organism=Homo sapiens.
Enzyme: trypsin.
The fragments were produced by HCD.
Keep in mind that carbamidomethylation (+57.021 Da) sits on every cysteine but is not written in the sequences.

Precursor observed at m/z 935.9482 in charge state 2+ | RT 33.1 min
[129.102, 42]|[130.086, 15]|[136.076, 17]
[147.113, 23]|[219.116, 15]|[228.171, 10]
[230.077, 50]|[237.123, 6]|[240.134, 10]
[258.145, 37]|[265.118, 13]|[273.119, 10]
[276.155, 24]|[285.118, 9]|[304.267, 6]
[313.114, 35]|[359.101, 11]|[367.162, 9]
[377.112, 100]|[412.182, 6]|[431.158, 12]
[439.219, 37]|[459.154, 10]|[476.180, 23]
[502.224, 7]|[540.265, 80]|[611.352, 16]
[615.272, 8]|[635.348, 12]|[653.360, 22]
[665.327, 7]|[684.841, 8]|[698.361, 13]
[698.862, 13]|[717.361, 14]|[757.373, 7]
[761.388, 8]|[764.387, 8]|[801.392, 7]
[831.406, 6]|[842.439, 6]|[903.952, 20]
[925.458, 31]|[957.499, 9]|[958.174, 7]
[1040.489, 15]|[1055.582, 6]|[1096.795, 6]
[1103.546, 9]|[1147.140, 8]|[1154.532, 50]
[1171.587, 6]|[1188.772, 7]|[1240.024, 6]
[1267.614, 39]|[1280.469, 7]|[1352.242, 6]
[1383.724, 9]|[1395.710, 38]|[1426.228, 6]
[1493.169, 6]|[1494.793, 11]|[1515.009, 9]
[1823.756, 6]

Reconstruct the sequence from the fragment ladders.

A precursor at m/z 935.9482 with charge 2+ means a neutral mass of 1869.882 Da.

y series | from C-terminus | start H2O + H+ (19.018):
y1 147.113: +128.095 = K
y2 276.155: +129.042 = E
y3 439.219: +163.064 = Y
y4 540.265: +101.046 = T
y ion 925.458: +385.193 = an unread stretch
y ion 1040.489: +115.031 = D
y ion 1154.532: +114.043 = N
y ion 1267.614: +113.082 = L/I
y ion 1395.710: +128.096 = K
y ion 1494.793: +99.083 = V
Step from the final y ion to the whole peptide (MH+): 376.10 = an unread stretch

Starting from a proton (1.007), the b series reads from the N-terminus:
b2 230.077: +229.070 = a gap (could be D + N, in either order)
b3 377.112: +147.035 = M(+15.99)
b4 476.180: +99.068 = V
b6 717.361: +241.181 = a gap (could be K + L/I, in either order)
b7 831.406: +114.045 = N

Putting the steps together: (229.070 Da)M(+15.99)VKLND(385.193 Da)TYEK. This is not a full sequence. L is written for L/I.

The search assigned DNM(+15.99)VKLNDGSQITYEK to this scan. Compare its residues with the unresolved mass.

Gap 229.070 -> DN (229.070)
Gap 385.193 -> GSQI (385.196)
Whole peptide: calculated 1869.878 Da, measured 1869.882.

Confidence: 99%
Peak identities: {"y1-H2O": 129.102, "y1-NH3": 130.086, "imm Y": 136.076, "y1": 147.113, "int. VK": 228.171, "b2": 230.077, "int. TY-CO": 237.123, "y2-H2O": 258.145, "int. TY": 265.118, "int. GSQ": 273.119, "y2": 276.155, "b3-CH4SO": 313.114, "b3-H2O": 359.101, "b3": 377.112, "b4-CH4SO": 412.182, "y3": 439.219, "b4-NH3": 459.154, "b4": 476.180, "b9++": 502.224, "y4": 540.265, "b6-CH4SO": 653.360, "y12++": 698.361, "y12++ iso1": 698.862, "b6": 717.361, "y6-NH3": 764.387, "b7": 831.406, "precursor-CH4SO++": 903.952, "y8": 925.458, "y9": 1040.489, "y10": 1154.532, "y11": 1267.614, "y12": 1395.710, "y13": 1494.793}